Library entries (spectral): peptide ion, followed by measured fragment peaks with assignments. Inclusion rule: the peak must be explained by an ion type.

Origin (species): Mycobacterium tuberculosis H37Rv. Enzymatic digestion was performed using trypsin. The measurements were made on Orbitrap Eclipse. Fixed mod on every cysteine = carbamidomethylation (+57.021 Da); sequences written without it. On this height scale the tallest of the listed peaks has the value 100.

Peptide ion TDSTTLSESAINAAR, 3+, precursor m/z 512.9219
112.088	8	imm R-NH3
158.092	17	y1-NH3
173.128	15	int(LS-CO)
175.119	64	y1
189.087	24	a2
199.070	17	b2-H2O
201.123	23	int(LS)
217.082	24	b2
246.156	18	y2
286.106	18	b3-H2O
300.171	12	y3-NH3
317.193	31	y3
414.206	12	y4-NH3
431.238	100	y4
544.322	83	y5
601.284	17	b6-H2O
615.359	47	y6
702.391	64	y7
918.468	33	y9
ID confidence: very strong, 99%